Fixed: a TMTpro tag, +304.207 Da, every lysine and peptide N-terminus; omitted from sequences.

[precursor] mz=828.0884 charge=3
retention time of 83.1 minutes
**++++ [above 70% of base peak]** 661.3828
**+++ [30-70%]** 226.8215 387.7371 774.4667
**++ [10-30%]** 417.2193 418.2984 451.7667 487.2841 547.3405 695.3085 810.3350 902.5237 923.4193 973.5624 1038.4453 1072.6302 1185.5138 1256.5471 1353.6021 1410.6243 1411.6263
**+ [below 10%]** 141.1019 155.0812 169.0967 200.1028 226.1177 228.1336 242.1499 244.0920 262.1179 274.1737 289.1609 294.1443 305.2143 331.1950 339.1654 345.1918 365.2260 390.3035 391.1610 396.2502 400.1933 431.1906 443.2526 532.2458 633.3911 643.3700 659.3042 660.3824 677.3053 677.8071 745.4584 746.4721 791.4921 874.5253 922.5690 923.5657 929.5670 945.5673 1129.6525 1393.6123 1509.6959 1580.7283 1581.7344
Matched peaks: 141.10 -> PA-CO internal; 155.08 -> GP internal; 169.10 -> PA internal; 200.10 -> QA internal; 226.12 -> GPA internal; 228.13 -> NL internal; 242.15 -> LQ internal; 244.09 -> EN internal; 289.16 -> y2; 305.21 -> cleaved tag; 390.30 -> a1; 400.19 -> y3-NH3; 417.22 -> y3; 418.30 -> b1; 431.19 -> PAFD internal; 532.25 -> y4; 547.34 -> b2; 633.39 -> a3; 643.37 -> b3-H2O; 659.30 -> PAFDLD internal; 661.38 -> b3; 677.31 -> y11^2; 677.81 -> y11^2 13C; 695.31 -> y5; 746.47 -> a4; 774.47 -> b4; 810.34 -> y6; 874.53 -> a5; 902.52 -> b5; 923.42 -> y7; 945.57 -> a6; 973.56 -> b6; 1038.45 -> y8; 1072.63 -> b7; 1129.65 -> b8; 1185.51 -> y9; 1256.55 -> y10; 1353.60 -> y11; 1410.62 -> y12; 1411.63 -> y12 13C; 1509.70 -> y13; 1580.73 -> y14; 1581.73 -> y14 13C
ID: LENLQAVGPAFDLDYDQNR
Confidence in the match: 0.99
Mods: only the fixed ones
Theoretical neutral mass: 2481.2461 Da
Explained intensity: 79%
Bonds covered: 17 of 18
Observed mass: 2481.243 Da

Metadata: The digestion used trypsin. Instrument: Orbitrap Fusion Lumos.